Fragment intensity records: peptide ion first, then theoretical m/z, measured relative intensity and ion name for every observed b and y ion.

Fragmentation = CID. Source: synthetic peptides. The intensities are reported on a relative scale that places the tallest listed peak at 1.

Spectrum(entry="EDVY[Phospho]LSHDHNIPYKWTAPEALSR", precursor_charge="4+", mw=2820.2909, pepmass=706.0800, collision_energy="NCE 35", mass_to_charge=np.array([245.0768, 262.1510, 288.1610, 336.6874, 344.1452, 372.2060, 375.2350, 446.2722, 473.5858, 515.7695, 575.3148, 579.8170, 587.1749, 588.7215, 594.9810, 597.9294, 633.3234, 645.7430, 661.3486, 672.3675, 693.6384, 709.8750, 717.3175, 743.4046, 745.7150, 749.6684, 750.8114, 766.4170, 787.2910, 792.6826, 816.3616, 823.4385, 826.7249, 832.3431, 844.4523, 854.0563, 859.7477, 891.9680, 896.3906, 898.0900, 924.3499, 949.4814, 1018.0109, 1030.5316, 1039.3768, 1061.5269, 1075.4725, 1158.6266, 1403.5627]), height=np.array([0.020, 0.020, 0.020, 0.450, 0.020, 0.030, 0.050, 0.200, 0.020, 0.040, 0.200, 0.110, 0.040, 0.040, 0.050, 0.010, 0.050, 0.560, 0.040, 1.000, 0.530, 0.370, 0.060, 0.250, 0.300, 0.030, 0.020, 0.130, 0.030, 0.020, 0.020, 0.140, 0.680, 0.060, 0.270, 0.020, 0.130, 0.050, 0.040, 0.050, 0.020, 0.030, 0.010, 0.160, 0.010, 0.020, 0.030, 0.030, 0.010]), ann=["b2", "y2", "y5++", "y6++", "b3", "y7++", "y3", "y4", "y12+++", "y9++", "y5", "y10++", "b4", "b9++", "y15+++", "b14+++", "y16+++", "b10++", "y11++", "y6", "b16+++", "y12++", "b17+++", "y7", "y19+++", "b18+++", "b12++", "y13++", "b6", "b19+++", "b20+++", "y14++", "y20+++", "b13++", "y8", "b21+++", "y21+++", "y15++", "b14++", "y22+++", "b7", "y16++", "y17++", "y9", "b8", "y18++", "b17++", "y10", "b11"])

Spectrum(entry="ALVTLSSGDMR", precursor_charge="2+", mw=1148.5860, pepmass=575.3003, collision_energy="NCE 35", mass_to_charge=np.array([175.1190, 185.1284, 283.1236, 284.1969, 306.1594, 326.6396, 383.1816, 385.2445, 421.1864, 433.7055, 478.2079, 483.2397, 498.3286, 539.7817, 565.2399, 585.3607, 652.2719, 672.3926, 729.4141, 765.3560, 844.4411, 866.4036, 965.4720, 975.4816]), height=np.array([0.024, 0.071, 0.024, 0.143, 0.119, 0.012, 0.024, 0.131, 0.071, 0.024, 0.298, 0.298, 0.417, 0.071, 0.500, 0.071, 1.000, 0.095, 0.036, 0.238, 0.083, 0.512, 0.202, 0.060]), ann=["y1", "b2", "y5++", "b3", "y2", "y6++", "y7++", "b4", "y3", "y8++", "y4", "y9++", "b5", "y10++", "y5", "b6", "y6", "b7", "b8", "y7", "b9", "y8", "y9", "b10"])

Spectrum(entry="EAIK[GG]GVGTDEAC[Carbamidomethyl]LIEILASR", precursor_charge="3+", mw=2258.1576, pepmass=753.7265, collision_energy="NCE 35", mass_to_charge=np.array([262.1510, 314.1711, 333.1881, 385.2138, 401.2451, 446.2722, 457.7871, 537.8024, 556.3090, 557.7724, 559.3562, 573.3210, 593.2910, 613.3304, 637.8423, 673.3063, 688.3988, 695.3558, 712.3988, 729.8483, 745.8796, 769.4203, 774.3903, 786.3903, 801.4828, 823.9246, 850.9116, 852.4352, 870.4680, 907.4537, 914.5670, 963.9957, 973.5042, 985.4949, 999.5142, 1030.0463, 1043.0303, 1074.5975, 1114.5375, 1145.6348, 1185.5746, 1345.6052, 1458.6893, 1571.7734]), height=np.array([0.200, 0.060, 0.600, 0.020, 0.030, 0.460, 0.020, 0.050, 0.080, 0.040, 0.480, 0.030, 0.060, 0.050, 0.020, 0.090, 1.000, 0.050, 0.240, 0.250, 0.010, 0.030, 0.080, 0.400, 0.620, 0.050, 0.530, 0.260, 0.060, 0.350, 0.210, 0.380, 0.120, 0.050, 0.290, 0.040, 0.090, 0.130, 0.030, 0.110, 0.060, 0.020, 0.030, 0.020]), ann=["y2", "b3", "y3", "b7++", "y7++", "y4", "y8++", "y9++", "b4", "b10++", "y5", "y10++", "b11++", "b5", "y11++", "b12++", "y6", "y12++", "b6", "b13++", "y13++", "b7", "y14++", "b14++", "y7", "y15++", "b15++", "y16++", "b8", "b16++", "y8", "b17++", "y17++", "b9", "b18++", "y18++", "b19++", "y9", "b10", "y10", "b11", "b12", "b13", "b14"])

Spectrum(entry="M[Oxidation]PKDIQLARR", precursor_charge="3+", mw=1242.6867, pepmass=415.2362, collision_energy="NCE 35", mass_to_charge=np.array([175.1190, 245.0954, 322.2036, 365.1836, 373.1904, 378.7456, 402.2572, 436.2591, 488.2173, 500.3065, 515.3412, 535.2948, 548.8329]), height=np.array([0.045, 0.045, 0.023, 0.023, 0.091, 1.000, 0.045, 0.568, 0.136, 0.341, 0.023, 0.045, 0.364]), ann=["y1", "b2", "y5++", "b6++", "b3", "y6++", "y3", "y7++", "b4", "y8++", "y4", "b9++", "y9++"])

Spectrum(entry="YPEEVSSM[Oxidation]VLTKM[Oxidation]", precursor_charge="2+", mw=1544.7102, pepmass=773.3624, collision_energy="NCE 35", mass_to_charge=np.array([261.1234, 294.1482, 390.1660, 395.1959, 508.2799, 514.2618, 519.2086, 607.3484, 618.2770, 643.3043, 690.8394, 691.8307, 705.3090, 754.3838, 841.4158, 928.4478, 939.3764, 1027.5162, 1038.4448, 1151.5289, 1156.5588, 1252.5765, 1285.6014, 1380.6715]), height=np.array([0.091, 0.212, 0.121, 0.515, 0.333, 0.061, 0.333, 0.212, 0.485, 0.151, 0.121, 0.697, 0.121, 0.364, 0.303, 1.000, 0.151, 0.545, 0.333, 0.667, 0.303, 0.394, 0.273, 0.333]), ann=["b2", "y2", "b3", "y3", "y4", "y9++", "b4", "y5", "b5", "y11++", "b12++", "y12++", "b6", "y6", "y7", "y8", "b8", "y9", "b9", "b10", "y10", "b11", "y11", "b12"])